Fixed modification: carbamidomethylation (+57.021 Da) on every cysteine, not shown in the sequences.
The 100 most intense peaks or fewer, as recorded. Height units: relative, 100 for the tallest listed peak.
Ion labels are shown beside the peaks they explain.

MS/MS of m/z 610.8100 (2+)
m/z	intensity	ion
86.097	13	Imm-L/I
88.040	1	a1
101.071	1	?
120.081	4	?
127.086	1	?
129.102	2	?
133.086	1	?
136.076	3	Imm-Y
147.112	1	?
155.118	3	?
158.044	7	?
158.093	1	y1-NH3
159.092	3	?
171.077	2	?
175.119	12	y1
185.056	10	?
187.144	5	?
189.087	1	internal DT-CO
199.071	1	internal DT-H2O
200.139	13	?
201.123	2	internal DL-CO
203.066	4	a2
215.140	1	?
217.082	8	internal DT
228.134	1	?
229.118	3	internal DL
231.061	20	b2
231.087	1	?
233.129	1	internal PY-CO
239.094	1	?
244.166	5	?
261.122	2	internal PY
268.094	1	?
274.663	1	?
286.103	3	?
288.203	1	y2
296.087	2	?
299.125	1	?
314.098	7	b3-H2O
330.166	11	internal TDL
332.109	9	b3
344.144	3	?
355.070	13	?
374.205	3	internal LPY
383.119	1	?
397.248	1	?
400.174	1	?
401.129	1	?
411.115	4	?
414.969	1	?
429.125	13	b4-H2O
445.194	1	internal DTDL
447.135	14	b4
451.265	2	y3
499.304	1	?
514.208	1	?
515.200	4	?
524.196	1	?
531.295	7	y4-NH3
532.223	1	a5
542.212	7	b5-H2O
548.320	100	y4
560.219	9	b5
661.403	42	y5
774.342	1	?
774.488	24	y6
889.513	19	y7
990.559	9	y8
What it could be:
1. N(+0.98)DTDLLPYLR 99%
Modified residues: deamidation on N1
Elemental formula: C54H85N13O19
Precursor error: -2.5 ppm
Intensity explained: 77%
Bonds covered: 8 of 9
Measured neutral mass: 1219.605 Da
Residues the ladder does not order: N1-D2

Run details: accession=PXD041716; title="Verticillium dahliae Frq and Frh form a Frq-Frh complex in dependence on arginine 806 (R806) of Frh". Derived from Verticillium dahliae JR2. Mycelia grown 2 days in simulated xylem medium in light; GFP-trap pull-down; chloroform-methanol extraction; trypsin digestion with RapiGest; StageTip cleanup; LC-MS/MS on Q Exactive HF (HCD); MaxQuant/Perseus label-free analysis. Sample details: strain: JR2; material: mycelium; medium: simulated xylem medium; time: 2 days; extract: GFP pull-down eluate. Peptides were produced with trypsin as the protease. Instrument for these spectra: Q Exactive HF. Fragment peaks have been charge-reduced to 1+ wherever their charge could be determined.